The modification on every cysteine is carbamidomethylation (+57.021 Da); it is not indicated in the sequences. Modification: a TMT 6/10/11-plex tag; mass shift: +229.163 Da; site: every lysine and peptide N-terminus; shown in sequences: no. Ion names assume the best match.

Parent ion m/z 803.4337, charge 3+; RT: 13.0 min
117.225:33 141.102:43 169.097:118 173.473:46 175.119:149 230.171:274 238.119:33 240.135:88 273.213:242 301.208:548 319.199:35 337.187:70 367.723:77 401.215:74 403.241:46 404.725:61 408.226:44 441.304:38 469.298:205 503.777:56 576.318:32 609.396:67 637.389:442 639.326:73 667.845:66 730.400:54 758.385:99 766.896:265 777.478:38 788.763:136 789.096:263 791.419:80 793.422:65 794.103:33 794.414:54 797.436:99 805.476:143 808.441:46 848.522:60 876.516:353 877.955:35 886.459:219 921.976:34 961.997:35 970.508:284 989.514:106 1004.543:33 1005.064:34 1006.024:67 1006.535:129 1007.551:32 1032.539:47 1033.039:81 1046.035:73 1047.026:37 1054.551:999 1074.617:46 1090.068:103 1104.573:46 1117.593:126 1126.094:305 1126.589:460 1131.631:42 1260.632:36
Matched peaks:
141.102 internal PA-CO
169.097 internal PA
175.119 y1
230.171 tag ion
240.135 internal APA
273.213 a1
301.208 b1
337.187 internal PAPA
401.215 y3
404.725 y7^2
408.226 internal PAPAA
441.304 a3
469.298 b3
503.777 y9^2
609.396 a5
637.389 b5
667.845 y13^2
758.385 y15-NH3^2
766.896 y15^2
777.478 a7
791.419 y7-NH3
797.436 p-H2O^3
805.476 b7
808.441 y7
848.522 a8
876.516 b8
886.459 y18^2
921.976 y19^2
961.997 y20-NH3^2
970.508 y20^2
989.514 y9-NH3
1004.543 b20^2
1006.024 y21^2
1006.535 y21^2 M+1
1046.035 y22-NH3^2
1054.551 y22^2
1074.617 b10
1117.593 b22^2
1131.631 b11
1260.632 y12-NH3
Match: APAPAPAAPTGPSSPTPGPRPER, 99%
Chemical formula: C103[13C]4H171N30[15N]O32 | Monoisotopic mass: 2407.2811 Da | Share of listed intensity explained: 74% | Bond coverage: 13 of 22 | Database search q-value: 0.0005 | Protein match: dihydrolipoyllysine-residue succinyltransferase (CHLRE_07g343700v5, A8ITS8) | Position in protein: 200-222 | Species: Chlamydomonas reinhardtii | Measured neutral mass: 2407.279 Da

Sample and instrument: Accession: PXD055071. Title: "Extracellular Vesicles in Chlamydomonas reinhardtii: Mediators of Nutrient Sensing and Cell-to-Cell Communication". The sample originates from Chlamydomonas reinhardtii. Sample conditions: material: extracellular vesicles from culture medium. The digestion used trypsin. Instrument used: Orbitrap Fusion. Fragmentation used: HCD.